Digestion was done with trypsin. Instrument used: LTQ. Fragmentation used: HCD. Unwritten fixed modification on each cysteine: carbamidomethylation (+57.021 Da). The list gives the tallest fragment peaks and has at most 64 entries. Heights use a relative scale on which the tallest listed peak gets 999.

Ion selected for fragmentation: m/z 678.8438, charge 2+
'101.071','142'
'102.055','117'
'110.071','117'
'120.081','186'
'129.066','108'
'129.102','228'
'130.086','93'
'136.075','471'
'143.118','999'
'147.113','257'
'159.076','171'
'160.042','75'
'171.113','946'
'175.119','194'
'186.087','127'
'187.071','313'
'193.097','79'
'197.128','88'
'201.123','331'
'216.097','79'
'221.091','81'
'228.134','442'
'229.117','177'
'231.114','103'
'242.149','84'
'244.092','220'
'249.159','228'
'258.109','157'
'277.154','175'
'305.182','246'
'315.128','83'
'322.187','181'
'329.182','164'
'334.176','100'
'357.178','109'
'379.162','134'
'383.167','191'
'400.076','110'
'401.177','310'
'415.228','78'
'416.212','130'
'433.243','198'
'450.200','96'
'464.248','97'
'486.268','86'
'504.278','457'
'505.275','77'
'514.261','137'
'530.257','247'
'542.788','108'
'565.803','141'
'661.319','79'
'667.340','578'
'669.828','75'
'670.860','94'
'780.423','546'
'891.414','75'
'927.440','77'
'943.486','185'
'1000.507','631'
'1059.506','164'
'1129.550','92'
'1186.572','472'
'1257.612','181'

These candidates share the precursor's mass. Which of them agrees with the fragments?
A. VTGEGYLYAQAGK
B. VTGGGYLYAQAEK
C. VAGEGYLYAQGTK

C, namely VAGEGYLYAQGTK. Number of matched b and y ions: 3 for A, 3 for B and 15 for C.

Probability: 99%
Fragment ions: y1 147.11; y3 305.18; y4 433.24; y5 504.28; y6 667.34; y6²⁺ 334.18; y7 780.42; y8 943.49; y9 1000.51; y10 1129.55; y11 1186.57; y12 1257.61; b2 171.11; b3 228.13; b4 357.18; y1-H2O 129.10; y1-NH3 130.09; y4-H2O 415.23; y4-NH3 416.21; y5-H2O 486.27; a2 143.12; a4 329.18; internal AG 129.07; internal GT 159.08; internal QG 186.09; internal GE 187.07; internal GY-CO 193.10; internal GY 221.09; internal GEG 244.09; internal YL-CO 249.16; internal AGE 258.11; internal YL 277.15; internal AGEG 315.13; immonium Q 101.07; immonium E 102.06; immonium Y 136.08